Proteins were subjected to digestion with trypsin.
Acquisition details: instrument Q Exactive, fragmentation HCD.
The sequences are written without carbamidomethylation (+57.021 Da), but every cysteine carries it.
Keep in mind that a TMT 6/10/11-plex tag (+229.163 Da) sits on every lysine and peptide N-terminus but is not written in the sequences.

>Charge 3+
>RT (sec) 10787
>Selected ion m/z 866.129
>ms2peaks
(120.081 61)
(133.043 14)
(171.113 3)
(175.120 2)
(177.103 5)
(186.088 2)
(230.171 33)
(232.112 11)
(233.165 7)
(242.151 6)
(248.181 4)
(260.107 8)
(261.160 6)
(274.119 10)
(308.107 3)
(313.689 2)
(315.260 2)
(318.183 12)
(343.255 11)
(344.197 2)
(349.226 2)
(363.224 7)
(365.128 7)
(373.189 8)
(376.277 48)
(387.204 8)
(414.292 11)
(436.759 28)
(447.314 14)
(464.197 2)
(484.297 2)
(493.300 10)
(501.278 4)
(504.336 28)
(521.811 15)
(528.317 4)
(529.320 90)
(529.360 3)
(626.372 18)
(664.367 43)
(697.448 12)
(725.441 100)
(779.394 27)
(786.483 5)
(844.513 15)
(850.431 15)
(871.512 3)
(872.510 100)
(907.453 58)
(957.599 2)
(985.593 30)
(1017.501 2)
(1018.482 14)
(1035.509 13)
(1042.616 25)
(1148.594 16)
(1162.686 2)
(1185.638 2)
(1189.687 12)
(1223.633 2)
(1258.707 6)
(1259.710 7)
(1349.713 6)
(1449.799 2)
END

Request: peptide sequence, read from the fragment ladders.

Given a precursor m/z of 866.129 and a charge of 3+, the neutral mass equals 2595.365 Da.

y ladder, starting at 19.018 for water plus a proton, read from the C-terminus:
y1 376.277: +357.259 = K(+229.16)
y2 447.314: +71.037 = A
y3 504.336: +57.022 = G
y4 664.367: +160.031 = C(+57.02)
y5 779.394: +115.027 = D
y6 850.431: +71.037 = A
y7 907.453: +57.022 = G
y8 1035.509: +128.056 = Q
y9 1148.594: +113.085 = L/I
End of the y ladder to MH+: 1447.78 = a stretch that the mass alone does not identify

Reading from the N-terminal end, the b series starts at a proton (1.007):
b1 343.255: +342.248 = L/I with the terminal +229.16
b2 414.292: +71.037 = A
b3 529.320: +115.028 = D
b4 626.372: +97.052 = P
b5 725.441: +99.069 = V
b6 872.510: +147.069 = F
b7 985.593: +113.083 = L/I
b8 1042.616: +57.023 = G
b9 1189.687: +147.071 = F
b10 1349.713: +160.026 = C(+57.02)

Between the cleavages of b 1349.713 and y 1148.594, by the precursor mass: 99.07 = V

The spectrum matches LADPVFIGFCVLQGADCGAK, whose calculated mass is 2595.359 Da. The steps do not tell L from I, so the letters chosen there are not shown by the ladders.

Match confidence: high, 99%
Peak labels: [(120.081, "imm. F"), (133.043, "imm. C(cam)"), (171.113, "int. IG"), (186.088, "int. QG"), (230.171, "whole tag"), (232.112, "int. CV-CO"), (233.165, "int. FI-CO"), (242.151, "int. LQ"), (260.107, "int. CV"), (261.160, "int. FI"), (308.107, "int. FC"), (315.260, "a1"), (318.183, "int. FIG"), (343.255, "b1"), (344.197, "int. PVF"), (365.128, "int. GFC"), (373.189, "int. CVL"), (376.277, "y1"), (414.292, "b2"), (447.314, "y2"), (464.197, "int. GFCV"), (504.336, "y3"), (529.320, "b3"), (626.372, "b4"), (664.367, "y4"), (697.448, "a5"), (725.441, "b5"), (779.394, "y5"), (844.513, "a6"), (850.431, "y6"), (872.510, "b6"), (907.453, "y7"), (957.599, "a7"), (985.593, "b7"), (1017.501, "y8-H2O"), (1018.482, "y8-NH3"), (1035.509, "y8"), (1042.616, "b8"), (1148.594, "y9"), (1189.687, "b9"), (1349.713, "b10")]